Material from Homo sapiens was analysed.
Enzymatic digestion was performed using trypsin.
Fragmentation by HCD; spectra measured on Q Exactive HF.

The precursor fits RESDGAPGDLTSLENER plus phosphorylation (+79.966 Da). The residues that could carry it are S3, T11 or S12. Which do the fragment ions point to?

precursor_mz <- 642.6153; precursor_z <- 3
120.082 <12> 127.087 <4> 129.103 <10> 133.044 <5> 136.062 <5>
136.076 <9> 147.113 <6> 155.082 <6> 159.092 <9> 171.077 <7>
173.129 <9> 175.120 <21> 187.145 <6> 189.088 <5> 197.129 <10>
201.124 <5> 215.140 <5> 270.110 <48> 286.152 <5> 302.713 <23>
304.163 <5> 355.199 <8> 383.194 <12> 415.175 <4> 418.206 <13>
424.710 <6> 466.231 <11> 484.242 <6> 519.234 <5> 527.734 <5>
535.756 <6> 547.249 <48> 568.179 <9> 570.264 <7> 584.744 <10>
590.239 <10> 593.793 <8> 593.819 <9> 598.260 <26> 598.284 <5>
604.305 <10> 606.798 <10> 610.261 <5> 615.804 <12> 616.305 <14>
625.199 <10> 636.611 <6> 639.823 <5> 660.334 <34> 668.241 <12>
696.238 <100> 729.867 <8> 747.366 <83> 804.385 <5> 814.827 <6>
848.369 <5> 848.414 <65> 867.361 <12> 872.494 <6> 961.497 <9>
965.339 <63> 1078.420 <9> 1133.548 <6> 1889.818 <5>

It is on S3, making the peptide RES(+79.97)DGAPGDLTSLENER. Localization to S3 is in line with b6 at 696.238, y7 at 848.414 and b9 at 965.339; localization to T11 is not. What is seen for b6 at 696.238, y6 at 747.366 and y7 at 848.414 fits S3 and does not fit S12.

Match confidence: 99%
Peak assignments: b6 = 696.238; y6 = 747.366; y7 = 848.414; b9 = 965.339; internal PGD = 270.110; y4 = 547.249; y5 = 660.334; b6-H3PO4 = 598.260; y1 = 175.120; y11 2+ iso1 = 616.305; y3 = 418.206; internal PGDL = 383.194; y11 2+ = 615.804; a6 = 668.241; b9-H3PO4 = 867.361; b11 2+ = 590.239; b5 = 625.199; internal LT-H2O = 197.129; y11-H2O 2+ = 606.798; internal SL-CO = 173.129; b10 = 1078.420; b4 = 568.179; y8 = 961.497; internal TS-H2O = 171.077; y7 2+ = 424.710; internal PG = 155.082; precursor-H2O 3+ = 636.611; y10 = 1133.548; internal PGDLT = 484.242; internal LT-CO = 187.145; y2 = 304.163; b2 = 286.152; internal LT = 215.140; internal SL = 201.124; internal TS = 189.088; internal PG-CO = 127.087